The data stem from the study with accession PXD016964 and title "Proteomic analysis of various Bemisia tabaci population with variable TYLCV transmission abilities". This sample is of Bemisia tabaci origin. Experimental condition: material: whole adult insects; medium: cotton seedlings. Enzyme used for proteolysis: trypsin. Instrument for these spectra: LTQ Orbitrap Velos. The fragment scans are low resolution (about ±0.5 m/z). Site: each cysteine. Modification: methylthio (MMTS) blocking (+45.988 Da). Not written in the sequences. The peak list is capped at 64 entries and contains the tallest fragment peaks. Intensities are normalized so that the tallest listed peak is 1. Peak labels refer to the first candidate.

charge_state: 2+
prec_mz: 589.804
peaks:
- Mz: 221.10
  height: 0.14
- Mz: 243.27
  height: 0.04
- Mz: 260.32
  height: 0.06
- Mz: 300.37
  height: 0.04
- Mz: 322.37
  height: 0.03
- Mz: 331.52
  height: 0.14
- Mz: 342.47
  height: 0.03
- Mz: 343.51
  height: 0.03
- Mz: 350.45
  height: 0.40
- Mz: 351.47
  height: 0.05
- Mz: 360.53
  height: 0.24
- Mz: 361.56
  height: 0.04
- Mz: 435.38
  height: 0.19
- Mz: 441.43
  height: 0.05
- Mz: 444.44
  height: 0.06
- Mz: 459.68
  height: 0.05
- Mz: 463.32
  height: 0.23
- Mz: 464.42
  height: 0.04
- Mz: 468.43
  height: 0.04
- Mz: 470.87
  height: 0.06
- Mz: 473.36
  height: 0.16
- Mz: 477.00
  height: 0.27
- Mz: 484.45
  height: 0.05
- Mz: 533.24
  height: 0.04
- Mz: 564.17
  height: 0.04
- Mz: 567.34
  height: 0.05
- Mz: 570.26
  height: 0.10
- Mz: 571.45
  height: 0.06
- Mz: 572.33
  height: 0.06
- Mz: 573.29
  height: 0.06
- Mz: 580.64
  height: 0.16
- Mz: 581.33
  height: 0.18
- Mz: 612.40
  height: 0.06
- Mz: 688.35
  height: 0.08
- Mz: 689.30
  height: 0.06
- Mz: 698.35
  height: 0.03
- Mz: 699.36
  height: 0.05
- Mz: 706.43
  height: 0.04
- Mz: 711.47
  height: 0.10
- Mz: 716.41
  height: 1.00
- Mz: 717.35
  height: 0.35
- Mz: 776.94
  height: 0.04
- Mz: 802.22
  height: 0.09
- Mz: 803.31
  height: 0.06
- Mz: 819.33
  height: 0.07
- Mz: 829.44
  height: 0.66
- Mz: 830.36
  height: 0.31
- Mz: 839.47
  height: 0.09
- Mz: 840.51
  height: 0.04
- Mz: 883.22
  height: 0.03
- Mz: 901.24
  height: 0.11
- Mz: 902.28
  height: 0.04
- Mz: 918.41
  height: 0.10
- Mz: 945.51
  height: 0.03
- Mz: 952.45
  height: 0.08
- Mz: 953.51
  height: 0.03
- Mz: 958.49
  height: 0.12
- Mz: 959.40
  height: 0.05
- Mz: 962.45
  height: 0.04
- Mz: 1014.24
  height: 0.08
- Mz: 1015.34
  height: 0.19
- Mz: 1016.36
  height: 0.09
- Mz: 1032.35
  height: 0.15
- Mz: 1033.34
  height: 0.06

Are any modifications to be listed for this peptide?
No modification to report.

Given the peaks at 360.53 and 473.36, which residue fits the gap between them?
The spacing of 112.83 matches leucine or isoleucine (L/I), whose residue mass is 113.08.

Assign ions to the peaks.
360.53 y3 +NVK
473.36 y4 +I
716.41 y6 +EN
829.44 y7 +I
958.49 y8 +E
221.10 b2 +YG
350.45 b3 +E
463.32 b4 +I
706.43 b6 +EN
819.33 b7 +I
1032.35 b9 +NV
570.26 y5-NH3
698.35 y6-H2O
699.36 y6-NH3
688.35 b6-H2O
435.38 a4
1015.34 y9 or b9-NH3
580.64 prec-H2O(2+)
351.47 b3+i
361.56 y3+i
464.42 b4+i
717.35 y6+i
830.36 y7+i
959.40 y8+i
1033.34 b9+i

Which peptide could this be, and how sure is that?
  YGEIENINVK | near certain, 98%

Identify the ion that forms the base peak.
mz=716.41; ion=y6; description=the last 6 residues (ENINVK), charge 1+